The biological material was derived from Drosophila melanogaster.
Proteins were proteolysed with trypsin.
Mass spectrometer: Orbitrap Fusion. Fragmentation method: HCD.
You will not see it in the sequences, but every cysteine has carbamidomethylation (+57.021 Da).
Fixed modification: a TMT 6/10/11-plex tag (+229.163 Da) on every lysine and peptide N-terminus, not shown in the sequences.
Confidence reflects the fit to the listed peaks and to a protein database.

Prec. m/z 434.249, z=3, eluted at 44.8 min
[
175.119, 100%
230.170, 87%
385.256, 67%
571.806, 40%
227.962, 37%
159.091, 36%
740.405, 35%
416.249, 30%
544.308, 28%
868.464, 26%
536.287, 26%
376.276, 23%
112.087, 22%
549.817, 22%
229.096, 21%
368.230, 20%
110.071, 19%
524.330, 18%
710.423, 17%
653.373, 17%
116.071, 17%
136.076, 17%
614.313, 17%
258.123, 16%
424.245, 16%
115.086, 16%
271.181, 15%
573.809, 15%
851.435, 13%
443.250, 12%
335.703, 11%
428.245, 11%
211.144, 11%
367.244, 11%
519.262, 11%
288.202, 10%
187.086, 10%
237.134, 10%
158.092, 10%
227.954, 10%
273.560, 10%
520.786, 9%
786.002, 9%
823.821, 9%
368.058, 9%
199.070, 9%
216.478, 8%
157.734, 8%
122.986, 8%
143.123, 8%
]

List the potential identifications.
WQSERPLR
ID confidence: 99%

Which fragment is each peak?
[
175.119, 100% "y1"
230.170, 87% "intact tag"
385.256, 67% "y3"
571.806, 40% "n/a"
227.962, 37% "n/a"
159.091, 36% "immonium W"
740.405, 35% "y6-NH3"
416.249, 30% "b1"
544.308, 28% "b2"
868.464, 26% "y7-NH3"
536.287, 26% "n/a"
376.276, 23% "n/a"
112.087, 22% "immonium R-NH3"
549.817, 22% "n/a"
229.096, 21% "n/a"
368.230, 20% "y3-NH3"
110.071, 19% "n/a"
524.330, 18% "y4-NH3"
710.423, 17% "n/a"
653.373, 17% "y5-NH3"
116.071, 17% "n/a"
136.076, 17% "n/a"
614.313, 17% "b3-NH3"
258.123, 16% "n/a"
424.245, 16% "n/a"
115.086, 16% "n/a"
271.181, 15% "y4^2"
573.809, 15% "n/a"
851.435, 13% "n/a"
443.250, 12% "y7^2"
335.703, 11% "y5^2"
428.245, 11% "parent-H2O^3"
211.144, 11% "internal-PL"
367.244, 11% "y3-H2O"
519.262, 11% "n/a"
288.202, 10% "y2"
187.086, 10% "n/a"
237.134, 10% "n/a"
158.092, 10% "y1-NH3"
227.954, 10% "n/a"
273.560, 10% "n/a"
520.786, 9% "n/a"
786.002, 9% "n/a"
823.821, 9% "n/a"
368.058, 9% "n/a"
199.070, 9% "n/a"
216.478, 8% "n/a"
157.734, 8% "n/a"
122.986, 8% "n/a"
143.123, 8% "n/a"
]

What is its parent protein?
Open rectifier potassium channel protein 1 (Ork1, Q94526), residues 467 to 474.

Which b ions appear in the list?
b1 and b2.

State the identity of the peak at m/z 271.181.
m/z 271.181 is due to y4^2, that is, the last 4 residues (RPLR), charge 2+.